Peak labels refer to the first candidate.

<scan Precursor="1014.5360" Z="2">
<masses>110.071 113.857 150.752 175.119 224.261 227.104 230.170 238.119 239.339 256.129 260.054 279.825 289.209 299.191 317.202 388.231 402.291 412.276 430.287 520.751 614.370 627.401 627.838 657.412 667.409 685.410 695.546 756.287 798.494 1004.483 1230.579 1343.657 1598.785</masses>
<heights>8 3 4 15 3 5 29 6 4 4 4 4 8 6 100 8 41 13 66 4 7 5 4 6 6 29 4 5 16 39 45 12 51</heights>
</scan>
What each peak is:
mz,ion
175.12,y1
388.23,y4
1004.48,y10
1230.58,y12
1343.66,y13
1598.79,y16
317.20,b1
430.29,b2
614.37,b4
685.41,b5
798.49,b6
412.28,b2-H2O
289.21,a1
402.29,a2
657.41,a5
227.10,internal PE
238.12,internal PSA-H2O
256.13,internal PSA
230.17,whole tag
Possible sequences:
- [TMT6plex]-SIPSALPEPMTASEAAAR (confidence 0.90)
Chemical formula: C84[13C]4H147N22[15N]O29S; Error: +0.7 ppm; Cleavages seen: 8 of 17; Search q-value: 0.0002; Taxon: Homo sapiens; Neutral mass: 2027.057 Da; Order taken from the database: P3-S4, P7-E8, P9-E14

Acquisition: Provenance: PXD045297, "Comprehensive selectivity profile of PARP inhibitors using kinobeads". Derived from Homo sapiens. Sample details: material: lysate mix of HEK293, K-562, HepG2 cells and placenta; method: kinobeads pull-down, TMT labelled. Cleavage enzyme: trypsin.